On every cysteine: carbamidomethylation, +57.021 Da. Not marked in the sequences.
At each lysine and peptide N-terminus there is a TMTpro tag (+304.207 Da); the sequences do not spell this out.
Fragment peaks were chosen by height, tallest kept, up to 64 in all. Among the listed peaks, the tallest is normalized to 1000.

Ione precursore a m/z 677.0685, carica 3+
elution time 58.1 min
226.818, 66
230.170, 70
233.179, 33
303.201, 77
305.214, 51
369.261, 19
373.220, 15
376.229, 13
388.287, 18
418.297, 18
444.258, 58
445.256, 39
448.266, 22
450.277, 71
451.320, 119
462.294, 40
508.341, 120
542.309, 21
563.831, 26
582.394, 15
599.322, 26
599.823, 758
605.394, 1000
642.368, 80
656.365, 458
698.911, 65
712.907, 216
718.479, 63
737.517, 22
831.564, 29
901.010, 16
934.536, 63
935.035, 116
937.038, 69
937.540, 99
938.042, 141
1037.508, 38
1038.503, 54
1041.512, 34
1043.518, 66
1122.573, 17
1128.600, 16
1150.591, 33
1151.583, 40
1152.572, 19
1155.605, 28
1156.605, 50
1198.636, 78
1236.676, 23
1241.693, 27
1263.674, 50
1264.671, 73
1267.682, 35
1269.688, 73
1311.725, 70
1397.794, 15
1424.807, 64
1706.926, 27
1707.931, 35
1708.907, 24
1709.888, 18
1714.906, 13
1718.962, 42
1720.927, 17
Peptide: KGECDLIPGK - 0.99
Modifications: only the fixed ones
Elemental formula: C71[13C]21H156N16[15N]6O25S
Precursor error: -1.1 ppm
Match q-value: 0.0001
Residues whose order the peaks leave open: G2-E3
Labelled peaks:
y1 +K 451.320
y2 +G 508.341
y3 +P 605.394
y3²⁺ 303.201
y4 +I 718.479
y5 +L 831.564
b1 +K 737.517
b1²⁺ 369.261
b3²⁺ +GE 462.294
b4²⁺ +C 542.309
b5 +D 1198.636
b5²⁺ 599.823
b6 +L 1311.725
b6²⁺ 656.365
b7 +I 1424.807
b7²⁺ 712.907
whole tag 305.214

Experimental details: Protein cleavage by trypsin. Mass spectrometer: Orbitrap Fusion Lumos.